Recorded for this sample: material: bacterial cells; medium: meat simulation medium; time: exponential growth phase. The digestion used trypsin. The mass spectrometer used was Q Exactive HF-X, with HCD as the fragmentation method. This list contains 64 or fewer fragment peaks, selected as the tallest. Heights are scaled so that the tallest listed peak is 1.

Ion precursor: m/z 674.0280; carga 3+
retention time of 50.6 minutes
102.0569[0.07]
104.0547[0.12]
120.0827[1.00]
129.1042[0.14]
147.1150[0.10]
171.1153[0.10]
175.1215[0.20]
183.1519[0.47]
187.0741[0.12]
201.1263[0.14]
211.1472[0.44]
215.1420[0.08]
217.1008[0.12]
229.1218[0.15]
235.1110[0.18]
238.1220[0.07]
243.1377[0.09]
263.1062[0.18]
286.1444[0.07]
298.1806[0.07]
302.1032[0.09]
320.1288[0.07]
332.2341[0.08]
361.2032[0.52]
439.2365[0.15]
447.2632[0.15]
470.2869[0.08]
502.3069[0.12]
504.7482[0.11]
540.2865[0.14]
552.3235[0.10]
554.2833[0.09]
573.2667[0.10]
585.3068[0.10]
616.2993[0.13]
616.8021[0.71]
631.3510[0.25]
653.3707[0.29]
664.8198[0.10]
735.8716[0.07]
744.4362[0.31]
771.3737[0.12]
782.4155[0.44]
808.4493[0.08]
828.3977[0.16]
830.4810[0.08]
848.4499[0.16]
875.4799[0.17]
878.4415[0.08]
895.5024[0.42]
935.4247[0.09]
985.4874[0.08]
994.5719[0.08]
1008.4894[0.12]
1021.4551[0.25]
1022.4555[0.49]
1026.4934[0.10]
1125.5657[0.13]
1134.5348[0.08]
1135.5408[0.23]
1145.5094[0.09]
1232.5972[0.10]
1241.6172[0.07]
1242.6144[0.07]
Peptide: ERAIN[+0.9840]GEGPTVIETLTYR
Certainty: probable, 90%
Modified residues: deamidation on N5
Theoretical neutral mass: 2019.0273 Da
Matched intensity: 26%
Bonds covered: 10 of 17
Taxon: Brochothrix thermosphacta
Measured neutral mass: 2019.062 Da
Order taken from the database: E1-N5, G6-E7, P9-T10, T16-Y17
Identified fragments:
102.0569[0.07] a1
104.0547[0.12] ?
120.0827[1.00] ?
129.1042[0.14] ?
147.1150[0.10] ?
171.1153[0.10] ?
175.1215[0.20] y1
183.1519[0.47] ?
187.0741[0.12] ?
201.1263[0.14] ?
211.1472[0.44] ?
215.1420[0.08] ?
217.1008[0.12] ?
229.1218[0.15] ?
235.1110[0.18] ?
238.1220[0.07] ?
243.1377[0.09] ?
263.1062[0.18] ?
286.1444[0.07] int. IN[+0.9840]G
298.1806[0.07] int. PTV
302.1032[0.09] int. N[+0.9840]GE
320.1288[0.07] ?
332.2341[0.08] ?
361.2032[0.52] ?
439.2365[0.15] y3
447.2632[0.15] ?
470.2869[0.08] ?
502.3069[0.12] ?
504.7482[0.11] b10-H2O^2
540.2865[0.14] ?
552.3235[0.10] y4
554.2833[0.09] b11-H2O^2
573.2667[0.10] ?
585.3068[0.10] b5
616.2993[0.13] ?
616.8021[0.71] ?
631.3510[0.25] ?
653.3707[0.29] y5
664.8198[0.10] ?
735.8716[0.07] ?
744.4362[0.31] ?
771.3737[0.12] b7
782.4155[0.44] y6
808.4493[0.08] ?
828.3977[0.16] b8
830.4810[0.08] ?
848.4499[0.16] ?
875.4799[0.17] ?
878.4415[0.08] ?
895.5024[0.42] y7
935.4247[0.09] ?
985.4874[0.08] ?
994.5719[0.08] y8
1008.4894[0.12] b10-H2O
1021.4551[0.25] ?
1022.4555[0.49] ?
1026.4934[0.10] b10
1125.5657[0.13] b11
1134.5348[0.08] ?
1135.5408[0.23] ?
1145.5094[0.09] ?
1232.5972[0.10] ?
1241.6172[0.07] ?
1242.6144[0.07] ?